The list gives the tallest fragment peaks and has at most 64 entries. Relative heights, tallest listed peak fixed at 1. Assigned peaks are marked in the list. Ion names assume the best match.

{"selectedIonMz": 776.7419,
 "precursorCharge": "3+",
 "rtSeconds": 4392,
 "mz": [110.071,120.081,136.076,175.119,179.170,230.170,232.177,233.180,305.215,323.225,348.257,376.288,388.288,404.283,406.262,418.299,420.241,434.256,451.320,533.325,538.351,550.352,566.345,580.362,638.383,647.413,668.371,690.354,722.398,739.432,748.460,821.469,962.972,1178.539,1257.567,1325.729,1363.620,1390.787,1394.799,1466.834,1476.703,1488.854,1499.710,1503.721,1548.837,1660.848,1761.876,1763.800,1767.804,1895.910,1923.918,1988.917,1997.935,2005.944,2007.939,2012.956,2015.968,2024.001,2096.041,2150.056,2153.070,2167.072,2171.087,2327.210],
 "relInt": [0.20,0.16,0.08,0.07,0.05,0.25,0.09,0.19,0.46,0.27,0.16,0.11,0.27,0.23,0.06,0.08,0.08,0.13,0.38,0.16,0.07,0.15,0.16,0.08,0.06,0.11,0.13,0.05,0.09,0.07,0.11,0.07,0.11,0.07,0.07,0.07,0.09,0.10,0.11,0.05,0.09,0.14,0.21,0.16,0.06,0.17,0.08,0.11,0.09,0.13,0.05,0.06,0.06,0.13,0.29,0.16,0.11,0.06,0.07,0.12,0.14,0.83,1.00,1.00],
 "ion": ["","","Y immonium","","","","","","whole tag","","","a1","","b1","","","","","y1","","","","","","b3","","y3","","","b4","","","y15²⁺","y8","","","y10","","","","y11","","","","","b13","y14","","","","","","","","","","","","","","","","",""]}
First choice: (+304.21)-VYATILNAGTNTDGC(+57.02)K(+304.21), carrying a sodium ion in place of a proton (+21.982 Da) at an undetermined site (confidence 0.90)
From protein: Fatty acid synthase (Fasn, P12785) | Location: 242-257

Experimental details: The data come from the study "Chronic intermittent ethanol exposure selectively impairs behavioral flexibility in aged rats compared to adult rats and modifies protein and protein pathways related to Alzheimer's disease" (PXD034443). Origin (species): Rattus norvegicus. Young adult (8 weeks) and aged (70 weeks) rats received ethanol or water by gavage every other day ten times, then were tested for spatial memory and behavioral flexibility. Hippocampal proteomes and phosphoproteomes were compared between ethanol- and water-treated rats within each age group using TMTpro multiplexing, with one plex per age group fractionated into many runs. Sample conditions: material: hippocampus; time: aged (70 weeks old at start); tmt mix: ethanol gavage and water gavage rats; fraction: 13. Proteolysis: trypsin. These spectra were measured on Q Exactive HF.